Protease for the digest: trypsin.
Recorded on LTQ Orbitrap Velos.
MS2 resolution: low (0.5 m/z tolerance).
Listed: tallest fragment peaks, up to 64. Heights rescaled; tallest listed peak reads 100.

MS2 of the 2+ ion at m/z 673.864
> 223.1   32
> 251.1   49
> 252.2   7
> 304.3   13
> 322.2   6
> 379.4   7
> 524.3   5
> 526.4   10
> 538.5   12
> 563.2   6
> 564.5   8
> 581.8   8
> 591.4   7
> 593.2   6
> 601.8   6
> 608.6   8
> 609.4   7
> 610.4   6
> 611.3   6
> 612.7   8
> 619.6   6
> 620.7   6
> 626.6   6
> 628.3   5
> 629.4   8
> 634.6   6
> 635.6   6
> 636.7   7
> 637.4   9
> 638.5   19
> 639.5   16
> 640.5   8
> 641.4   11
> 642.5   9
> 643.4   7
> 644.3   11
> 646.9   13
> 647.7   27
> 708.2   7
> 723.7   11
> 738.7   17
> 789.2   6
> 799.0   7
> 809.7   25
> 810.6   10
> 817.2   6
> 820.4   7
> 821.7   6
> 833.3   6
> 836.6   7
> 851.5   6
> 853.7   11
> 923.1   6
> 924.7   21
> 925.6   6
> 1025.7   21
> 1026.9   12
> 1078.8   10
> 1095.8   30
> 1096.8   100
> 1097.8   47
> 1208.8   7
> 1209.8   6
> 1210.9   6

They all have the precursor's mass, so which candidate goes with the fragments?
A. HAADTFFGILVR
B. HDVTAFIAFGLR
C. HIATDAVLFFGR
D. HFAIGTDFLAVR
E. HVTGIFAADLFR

The answer is C.

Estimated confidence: near certain
Peaks accounted for: y3 379.4, y4 526.4, y6 738.7, y7 809.7, y8 924.7, y9 1025.7, y10 1096.8, b2 251.1, b3 322.2, b5 538.5, y10-H2O 1078.8, b3-H2O 304.3, b6-H2O 591.4, a2 223.1, y7 isotope 810.6, y8 isotope 925.6, y10 isotope 1097.8